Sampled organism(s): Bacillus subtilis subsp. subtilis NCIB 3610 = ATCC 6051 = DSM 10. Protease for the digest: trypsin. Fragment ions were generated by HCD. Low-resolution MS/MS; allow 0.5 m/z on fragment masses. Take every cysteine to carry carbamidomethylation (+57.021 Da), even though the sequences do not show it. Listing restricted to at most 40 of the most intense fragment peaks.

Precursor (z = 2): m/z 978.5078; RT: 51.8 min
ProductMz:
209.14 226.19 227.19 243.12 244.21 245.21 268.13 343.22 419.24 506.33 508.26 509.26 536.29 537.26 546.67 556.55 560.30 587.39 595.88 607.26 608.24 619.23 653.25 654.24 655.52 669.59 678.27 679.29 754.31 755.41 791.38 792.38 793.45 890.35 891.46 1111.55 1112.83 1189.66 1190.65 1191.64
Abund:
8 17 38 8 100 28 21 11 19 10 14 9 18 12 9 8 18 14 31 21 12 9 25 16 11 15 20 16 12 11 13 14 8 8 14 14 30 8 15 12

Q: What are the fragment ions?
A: b2 227.19 | y5 653.25 | y3 419.24 | b15++ 891.46 | y9 1111.55 | y6 754.31 | y9++ or y4 556.55 | b2-H2O 209.14

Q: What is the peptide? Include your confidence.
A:
1) LLIETDCPFLTPHPFR 99%

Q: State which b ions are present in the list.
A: b2 and b15.

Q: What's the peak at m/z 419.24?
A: For m/z 419.24, the assignment is y3: the last 3 residues (PFR), charge 1+.